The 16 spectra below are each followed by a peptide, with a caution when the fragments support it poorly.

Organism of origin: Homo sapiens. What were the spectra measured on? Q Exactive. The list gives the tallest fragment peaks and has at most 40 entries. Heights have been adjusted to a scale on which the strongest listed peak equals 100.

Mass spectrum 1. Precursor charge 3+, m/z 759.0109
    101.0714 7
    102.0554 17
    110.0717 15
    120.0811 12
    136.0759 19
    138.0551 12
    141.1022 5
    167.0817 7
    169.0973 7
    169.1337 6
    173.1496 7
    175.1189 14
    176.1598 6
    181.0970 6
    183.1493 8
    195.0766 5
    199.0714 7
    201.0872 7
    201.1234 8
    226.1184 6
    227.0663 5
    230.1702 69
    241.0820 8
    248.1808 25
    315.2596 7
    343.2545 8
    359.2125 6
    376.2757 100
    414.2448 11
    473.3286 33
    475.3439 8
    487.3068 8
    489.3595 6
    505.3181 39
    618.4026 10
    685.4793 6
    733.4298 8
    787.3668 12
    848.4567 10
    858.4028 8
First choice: (+229.16)-ETES(+79.97)EAEDNLDDLEK(+229.16)
P(correct): 0.60
Also possible: (+229.16)-ET(+79.97)ESEAEDNLDDLEK(+229.16) (prob. 0.35)
Same sequence; the site is what is uncertain.
Protein: Serine/arginine repetitive matrix protein 1 (SRRM1, Q8IYB3)
Position in protein: 871-885
Fragment matches, taking the likeliest candidate:
102.0554 → imm(E)
230.1702 → intact tag
359.2125 → b1
376.2757 → y1
487.3068 → y2-H2O
505.3181 → y2
618.4026 → y3
733.4298 → y4
787.3668 → b5-H3PO4
848.4567 → y5
858.4028 → b6-H3PO4

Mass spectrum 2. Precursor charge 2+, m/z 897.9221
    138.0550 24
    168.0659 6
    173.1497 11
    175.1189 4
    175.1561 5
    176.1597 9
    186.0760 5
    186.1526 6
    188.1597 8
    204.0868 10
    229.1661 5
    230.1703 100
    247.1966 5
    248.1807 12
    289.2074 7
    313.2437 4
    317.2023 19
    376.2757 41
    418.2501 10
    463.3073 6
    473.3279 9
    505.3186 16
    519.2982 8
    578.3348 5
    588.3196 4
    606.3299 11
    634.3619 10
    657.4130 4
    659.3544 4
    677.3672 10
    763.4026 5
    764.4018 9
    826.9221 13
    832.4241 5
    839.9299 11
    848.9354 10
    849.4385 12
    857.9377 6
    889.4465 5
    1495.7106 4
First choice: (+229.16)-STTSASTS(+79.97)EEEK(+229.16)
P(correct): 0.85
Also possible: (+229.16)-STTSAST(+79.97)SEEEK(+229.16) (prob. 0.10)
Same sequence; the site is what is uncertain.
Explained intensity: 63%
Protein: NF-kappa-B-activating protein (NKAP, Q8N5F7)
Position in protein: 171-182
Fragment matches, taking the likeliest candidate:
230.1703 → intact tag
289.2074 → a1
317.2023 → b1
376.2757 → y1
418.2501 → b2
505.3186 → y2
519.2982 → b3
578.3348 → a4
588.3196 → b4-H2O
606.3299 → b4
634.3619 → y3
659.3544 → b5-H2O
677.3672 → b5
763.4026 → y4
764.4018 → b6
832.4241 → y5-H3PO4
848.9354 → prec-H3PO4++
849.4385 → prec-H3PO4++ 13C

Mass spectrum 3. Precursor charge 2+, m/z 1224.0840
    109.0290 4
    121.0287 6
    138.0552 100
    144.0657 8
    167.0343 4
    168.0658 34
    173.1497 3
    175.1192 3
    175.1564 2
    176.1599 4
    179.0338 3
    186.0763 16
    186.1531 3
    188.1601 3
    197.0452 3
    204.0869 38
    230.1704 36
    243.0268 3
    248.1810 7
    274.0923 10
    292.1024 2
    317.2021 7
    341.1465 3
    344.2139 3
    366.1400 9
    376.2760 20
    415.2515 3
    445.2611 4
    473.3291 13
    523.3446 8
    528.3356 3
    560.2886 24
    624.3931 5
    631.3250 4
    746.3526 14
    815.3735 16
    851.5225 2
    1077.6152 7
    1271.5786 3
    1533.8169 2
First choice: (+229.16)-SQDADS(+79.97)PGSSGAPENLTFK(+229.16) picked at isotope +1
P(correct): 0.95
Also possible: n/a
Explained intensity: 35%
Protein: Afadin (AFDN, P55196)
Position in protein: 1774-1792
Fragment matches:
230.1704 → intact tag
317.2021 → b1
341.1465 → PEN internal
376.2760 → y1
445.2611 → b2
523.3446 → y2
560.2886 → b3
624.3931 → y3
631.3250 → b4
746.3526 → b5
815.3735 → b6-H3PO4
851.5225 → y5
1077.6152 → y7
1271.5786 → b12-H3PO4
1533.8169 → y13

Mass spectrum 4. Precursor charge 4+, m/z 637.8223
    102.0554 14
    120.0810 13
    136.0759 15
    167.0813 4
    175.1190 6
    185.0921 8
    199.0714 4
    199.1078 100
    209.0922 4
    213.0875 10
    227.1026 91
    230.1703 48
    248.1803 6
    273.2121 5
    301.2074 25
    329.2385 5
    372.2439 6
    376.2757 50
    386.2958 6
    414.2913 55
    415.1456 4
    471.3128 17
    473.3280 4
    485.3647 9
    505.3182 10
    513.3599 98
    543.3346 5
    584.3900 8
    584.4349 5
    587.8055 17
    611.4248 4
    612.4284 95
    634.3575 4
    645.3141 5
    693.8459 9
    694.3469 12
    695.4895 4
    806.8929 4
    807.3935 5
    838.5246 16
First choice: (+229.16)-ALVVPEPEPDS(+79.97)DSNQERK(+229.16)
P(correct): 0.55
Also possible: (+229.16)-ALVVPEPEPDSDS(+79.97)NQERK(+229.16) (prob. 0.45)
Same sequence; the site is what is uncertain.
Protein: E3 ubiquitin-protein ligase BRE1A (RNF20, Q5VTR2)
Position in protein: 126-143
Fragment matches, taking the likeliest candidate:
102.0554 → imm(E)
185.0921 → PD-CO internal
199.1078 → PE-CO internal
209.0922 → PE-H2O internal
213.0875 → PD internal
227.1026 → PE internal
230.1703 → intact tag
273.2121 → a1
301.2074 → b1
376.2757 → y1
386.2958 → a2
414.2913 → b2
485.3647 → a3
513.3599 → b3
584.4349 → a4
587.8055 → y8-H3PO4++
612.4284 → b4
645.3141 → y9-H3PO4++
693.8459 → y10-H3PO4++
694.3469 → y10-H3PO4++ 13C
806.8929 → y12-H3PO4++
807.3935 → y12-H3PO4++ 13C
838.5246 → b6

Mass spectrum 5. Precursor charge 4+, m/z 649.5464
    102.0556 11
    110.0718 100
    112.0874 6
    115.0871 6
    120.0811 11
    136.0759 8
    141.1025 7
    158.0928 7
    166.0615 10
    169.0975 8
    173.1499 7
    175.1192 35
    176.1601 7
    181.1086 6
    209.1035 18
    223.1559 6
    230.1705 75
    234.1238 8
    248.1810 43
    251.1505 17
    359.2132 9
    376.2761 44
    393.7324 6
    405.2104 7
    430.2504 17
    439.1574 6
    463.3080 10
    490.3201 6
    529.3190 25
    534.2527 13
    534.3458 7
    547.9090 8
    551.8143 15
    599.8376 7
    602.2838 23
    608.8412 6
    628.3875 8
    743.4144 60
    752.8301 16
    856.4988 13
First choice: (+229.16)-EAVVDLHADDSRIS(+79.97)EDETER
P(correct): 0.50
Also possible: (+229.16)-EAVVDLHADDS(+79.97)RISEDETER (prob. 0.50)
Same sequence; the site is what is uncertain.
Protein: Apoptotic chromatin condensation inducer in the nucleus (ACIN1, Q9UKV3)
Position in protein: 885-904
Fragment matches, taking the likeliest candidate:
102.0556 → imm(E)
110.0718 → imm(H)
112.0874 → imm(R-NH3)
158.0928 → y1-NH3
175.1192 → y1
181.1086 → HA-CO internal
209.1035 → HA internal
223.1559 → LH-CO internal
230.1705 → intact tag
251.1505 → LH internal
359.2132 → b1
405.2104 → y3
430.2504 → b2
439.1574 → HADD internal
529.3190 → b3
534.2527 → y4
602.2838 → y10-H3PO4++
628.3875 → b4
743.4144 → b5
752.8301 → y13-H3PO4++
856.4988 → b6

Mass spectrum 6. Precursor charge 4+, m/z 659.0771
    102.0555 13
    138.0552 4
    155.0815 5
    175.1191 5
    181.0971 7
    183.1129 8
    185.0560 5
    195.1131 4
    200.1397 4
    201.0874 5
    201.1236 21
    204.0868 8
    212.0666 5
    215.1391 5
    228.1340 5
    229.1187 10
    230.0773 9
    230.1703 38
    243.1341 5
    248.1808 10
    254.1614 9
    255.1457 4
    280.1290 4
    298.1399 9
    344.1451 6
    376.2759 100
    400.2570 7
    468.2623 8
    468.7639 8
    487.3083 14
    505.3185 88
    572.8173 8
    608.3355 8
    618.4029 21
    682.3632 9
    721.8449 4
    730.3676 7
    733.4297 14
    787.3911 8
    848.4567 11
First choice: no peptide assigned

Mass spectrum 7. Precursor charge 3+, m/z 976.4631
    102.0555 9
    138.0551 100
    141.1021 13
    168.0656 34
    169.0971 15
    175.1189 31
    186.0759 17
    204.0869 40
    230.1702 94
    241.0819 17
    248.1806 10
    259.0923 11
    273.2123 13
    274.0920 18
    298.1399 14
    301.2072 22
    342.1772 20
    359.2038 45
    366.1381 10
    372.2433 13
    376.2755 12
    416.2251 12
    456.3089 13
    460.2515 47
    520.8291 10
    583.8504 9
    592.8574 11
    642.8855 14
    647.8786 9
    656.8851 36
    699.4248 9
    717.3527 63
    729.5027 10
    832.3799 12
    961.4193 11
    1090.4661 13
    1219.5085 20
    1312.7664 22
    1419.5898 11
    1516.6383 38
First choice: none found

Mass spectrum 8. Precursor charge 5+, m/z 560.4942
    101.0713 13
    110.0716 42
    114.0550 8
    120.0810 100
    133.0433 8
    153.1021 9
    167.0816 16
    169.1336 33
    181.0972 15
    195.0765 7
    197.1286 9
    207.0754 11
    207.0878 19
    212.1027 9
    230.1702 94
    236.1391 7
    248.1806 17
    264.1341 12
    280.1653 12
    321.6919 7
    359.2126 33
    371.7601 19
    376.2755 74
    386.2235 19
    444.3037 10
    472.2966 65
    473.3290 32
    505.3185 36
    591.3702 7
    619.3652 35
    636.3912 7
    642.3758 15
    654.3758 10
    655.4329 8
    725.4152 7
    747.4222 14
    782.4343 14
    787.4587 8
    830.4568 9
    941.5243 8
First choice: (+229.16)-ELFQT(+79.97)PVC(+57.02)TDK(+229.16)PTTHEK(+229.16)
P(correct): 0.85
Also possible: (+229.16)-ELFQTPVC(+57.02)T(+79.97)DK(+229.16)PTTHEK(+229.16) (prob. 0.10)
Same sequence; the site is what is uncertain.
Explained intensity: 71%
Protein: Proliferation marker protein Ki-67 (MKI67, P46013)
Position in protein: 1472-1488
Fragment matches, taking the likeliest candidate:
101.0713 → imm(Q)
110.0716 → imm(H)
120.0810 → imm(F)
133.0433 → imm(C(cam))
169.1336 → PV-CO internal
197.1286 → PV internal
230.1702 → intact tag
321.6919 → y3++
359.2126 → b1
376.2755 → y1
444.3037 → a2
472.2966 → b2
505.3185 → y2
591.3702 → a3
619.3652 → b3
642.3758 → y3
725.4152 → y4-H2O
747.4222 → b4
830.4568 → b5-H3PO4
941.5243 → y6

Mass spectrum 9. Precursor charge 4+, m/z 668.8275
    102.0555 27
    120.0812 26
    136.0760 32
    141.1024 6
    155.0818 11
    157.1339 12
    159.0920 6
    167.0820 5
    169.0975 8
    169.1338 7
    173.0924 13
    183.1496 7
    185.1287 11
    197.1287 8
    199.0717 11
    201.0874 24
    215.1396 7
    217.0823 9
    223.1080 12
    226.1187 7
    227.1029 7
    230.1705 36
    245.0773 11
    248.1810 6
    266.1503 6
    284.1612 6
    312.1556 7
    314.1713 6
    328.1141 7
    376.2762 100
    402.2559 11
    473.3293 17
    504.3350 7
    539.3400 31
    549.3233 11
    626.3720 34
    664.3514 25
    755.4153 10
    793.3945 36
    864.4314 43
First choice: unassigned

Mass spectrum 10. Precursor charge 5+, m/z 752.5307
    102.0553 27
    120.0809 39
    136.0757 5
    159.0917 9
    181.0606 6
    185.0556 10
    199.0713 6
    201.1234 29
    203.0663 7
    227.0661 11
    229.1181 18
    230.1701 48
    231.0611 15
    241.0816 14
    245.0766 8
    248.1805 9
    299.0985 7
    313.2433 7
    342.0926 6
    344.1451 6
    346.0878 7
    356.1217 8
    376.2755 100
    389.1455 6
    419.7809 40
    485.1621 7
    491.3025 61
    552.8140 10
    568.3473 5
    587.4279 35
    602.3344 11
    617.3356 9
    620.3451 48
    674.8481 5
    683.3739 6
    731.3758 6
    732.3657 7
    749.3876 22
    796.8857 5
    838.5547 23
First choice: no peptide assigned

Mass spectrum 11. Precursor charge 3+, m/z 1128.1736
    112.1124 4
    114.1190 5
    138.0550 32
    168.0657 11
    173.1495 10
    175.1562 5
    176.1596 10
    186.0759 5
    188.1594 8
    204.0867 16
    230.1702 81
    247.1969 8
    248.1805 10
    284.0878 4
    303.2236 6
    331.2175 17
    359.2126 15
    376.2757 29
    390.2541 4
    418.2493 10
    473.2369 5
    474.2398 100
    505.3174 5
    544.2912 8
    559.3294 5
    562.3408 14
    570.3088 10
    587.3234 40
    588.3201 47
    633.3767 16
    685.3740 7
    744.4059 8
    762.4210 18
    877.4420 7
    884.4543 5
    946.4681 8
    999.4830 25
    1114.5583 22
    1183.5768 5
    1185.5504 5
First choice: none found

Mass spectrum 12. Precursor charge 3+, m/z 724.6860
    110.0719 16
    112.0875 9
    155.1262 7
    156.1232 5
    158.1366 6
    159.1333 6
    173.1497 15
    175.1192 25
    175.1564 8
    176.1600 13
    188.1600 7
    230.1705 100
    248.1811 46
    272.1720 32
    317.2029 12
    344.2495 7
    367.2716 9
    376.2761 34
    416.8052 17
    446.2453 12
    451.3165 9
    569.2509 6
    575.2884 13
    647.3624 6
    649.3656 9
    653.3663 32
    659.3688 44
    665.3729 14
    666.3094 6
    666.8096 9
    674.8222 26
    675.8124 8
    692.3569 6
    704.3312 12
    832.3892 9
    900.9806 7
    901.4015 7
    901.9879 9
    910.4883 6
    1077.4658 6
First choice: (+229.16)-SEEEQS(+79.97)SSS(+79.97)VK(+229.16)K(+229.16)
P(correct): 0.35
Also possible: (+229.16)-SEEEQSSS(+79.97)S(+79.97)VK(+229.16)K(+229.16) (prob. 0.30); (+229.16)-SEEEQSS(+79.97)SS(+79.97)VK(+229.16)K(+229.16) (prob. 0.15); (+229.16)-SEEEQS(+79.97)S(+79.97)SSVK(+229.16)K(+229.16) (prob. 0.05)
Same sequence; the site is what is uncertain.
Protein: Heterogeneous nuclear ribonucleoproteins C1/C2 (HNRNPC, P07910)
Position in protein: 233-244
Fragment matches, taking the likeliest candidate:
230.1705 → intact tag
317.2029 → b1
367.2716 → y2++
376.2761 → y1
416.8052 → y3++
446.2453 → b2
451.3165 → y4-H3PO4++
575.2884 → b3
704.3312 → b4
832.3892 → b5

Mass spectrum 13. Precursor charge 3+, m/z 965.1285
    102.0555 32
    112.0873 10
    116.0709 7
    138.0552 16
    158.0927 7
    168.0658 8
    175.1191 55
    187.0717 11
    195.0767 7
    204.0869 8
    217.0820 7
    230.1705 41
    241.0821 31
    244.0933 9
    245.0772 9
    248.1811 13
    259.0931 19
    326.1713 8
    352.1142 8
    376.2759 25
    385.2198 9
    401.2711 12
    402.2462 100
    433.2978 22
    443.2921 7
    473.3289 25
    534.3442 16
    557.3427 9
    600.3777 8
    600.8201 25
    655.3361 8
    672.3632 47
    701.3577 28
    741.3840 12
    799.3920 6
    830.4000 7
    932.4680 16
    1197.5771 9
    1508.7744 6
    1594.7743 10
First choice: no confident match

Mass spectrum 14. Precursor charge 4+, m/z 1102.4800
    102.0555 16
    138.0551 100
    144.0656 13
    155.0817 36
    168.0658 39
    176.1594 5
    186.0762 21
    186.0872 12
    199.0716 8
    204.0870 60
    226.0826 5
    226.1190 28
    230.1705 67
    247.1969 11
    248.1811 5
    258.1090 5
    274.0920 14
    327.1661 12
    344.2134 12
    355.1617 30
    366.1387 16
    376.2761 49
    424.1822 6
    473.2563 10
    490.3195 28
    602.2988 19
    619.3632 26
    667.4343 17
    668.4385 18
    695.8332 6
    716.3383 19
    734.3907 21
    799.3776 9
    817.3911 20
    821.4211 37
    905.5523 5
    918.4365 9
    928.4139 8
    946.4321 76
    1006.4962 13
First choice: unidentified

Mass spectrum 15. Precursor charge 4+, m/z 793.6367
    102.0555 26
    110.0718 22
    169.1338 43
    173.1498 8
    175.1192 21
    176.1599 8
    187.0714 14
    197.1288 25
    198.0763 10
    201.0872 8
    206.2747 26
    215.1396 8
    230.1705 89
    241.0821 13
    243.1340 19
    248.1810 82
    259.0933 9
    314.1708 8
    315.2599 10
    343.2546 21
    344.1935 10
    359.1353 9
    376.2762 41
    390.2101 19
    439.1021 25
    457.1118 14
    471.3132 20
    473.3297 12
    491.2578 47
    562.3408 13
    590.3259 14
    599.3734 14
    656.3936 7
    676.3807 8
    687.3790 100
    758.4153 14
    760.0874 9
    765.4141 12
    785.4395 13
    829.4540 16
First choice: unassigned

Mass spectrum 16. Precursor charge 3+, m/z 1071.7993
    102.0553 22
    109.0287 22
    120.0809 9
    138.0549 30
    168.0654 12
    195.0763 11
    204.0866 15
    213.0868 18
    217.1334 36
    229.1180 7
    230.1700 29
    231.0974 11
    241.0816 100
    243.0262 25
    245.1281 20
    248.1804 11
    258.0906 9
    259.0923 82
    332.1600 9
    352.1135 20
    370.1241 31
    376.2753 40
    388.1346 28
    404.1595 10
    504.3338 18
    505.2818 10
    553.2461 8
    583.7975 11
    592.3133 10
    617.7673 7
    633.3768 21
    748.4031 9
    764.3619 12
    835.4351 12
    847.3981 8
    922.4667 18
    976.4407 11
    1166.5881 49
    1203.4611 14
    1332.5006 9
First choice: (+229.16)-SSTSGDT(+79.97)EEEEEEEVVPFSSDEQK(+229.16) picked at isotope +1
P(correct): 0.98
Also possible: n/a
Explained intensity: 45%
Protein: Zinc finger protein 185 (ZNF185, O15231)
Position in protein: 152-175
Fragment matches:
102.0553 → imm(E)
120.0809 → imm(F)
230.1700 → intact tag
332.1600 → PFS internal
370.1241 → EEE-H2O internal
376.2753 → y1
388.1346 → EEE internal
504.3338 → y2
505.2818 → b3
583.7975 → y8++
592.3133 → b4
633.3768 → y3
748.4031 → y4
764.3619 → b6
835.4351 → y5
847.3981 → b7-H3PO4
922.4667 → y6
976.4407 → b8-H3PO4
1166.5881 → y8
1203.4611 → b9
1332.5006 → b10